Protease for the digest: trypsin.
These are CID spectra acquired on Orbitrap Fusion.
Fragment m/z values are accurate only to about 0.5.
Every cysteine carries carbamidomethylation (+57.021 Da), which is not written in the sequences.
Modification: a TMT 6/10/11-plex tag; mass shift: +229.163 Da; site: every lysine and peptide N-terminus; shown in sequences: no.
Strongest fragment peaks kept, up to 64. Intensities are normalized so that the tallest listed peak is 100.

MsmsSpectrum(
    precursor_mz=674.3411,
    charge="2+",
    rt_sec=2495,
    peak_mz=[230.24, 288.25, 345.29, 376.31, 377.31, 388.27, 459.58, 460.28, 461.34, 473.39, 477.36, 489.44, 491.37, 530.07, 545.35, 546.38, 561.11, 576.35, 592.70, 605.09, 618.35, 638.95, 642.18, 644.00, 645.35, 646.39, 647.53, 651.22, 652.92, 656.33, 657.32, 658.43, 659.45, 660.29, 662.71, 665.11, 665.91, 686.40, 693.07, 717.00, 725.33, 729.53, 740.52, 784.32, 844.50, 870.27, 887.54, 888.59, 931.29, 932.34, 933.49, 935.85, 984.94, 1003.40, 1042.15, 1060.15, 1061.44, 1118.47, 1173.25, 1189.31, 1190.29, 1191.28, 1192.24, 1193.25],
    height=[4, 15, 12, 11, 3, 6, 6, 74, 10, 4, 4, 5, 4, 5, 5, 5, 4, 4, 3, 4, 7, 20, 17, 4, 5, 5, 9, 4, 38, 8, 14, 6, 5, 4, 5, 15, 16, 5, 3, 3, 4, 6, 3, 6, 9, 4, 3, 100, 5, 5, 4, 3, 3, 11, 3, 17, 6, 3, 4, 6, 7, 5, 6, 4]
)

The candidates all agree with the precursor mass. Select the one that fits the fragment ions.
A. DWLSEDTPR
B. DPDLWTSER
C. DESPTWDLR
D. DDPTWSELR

DDPTWSELR, labeled D.

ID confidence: 0.99
Marked peaks: 888.59 = y_7 | 460.28 = b_2 | 665.11 = p-H2O^2 | 288.25 = y_2 | 345.29 = b_1 | 1003.40 = y_8 | 461.34 = b_2 13C | 844.50 = b_5 | 658.43 = b_4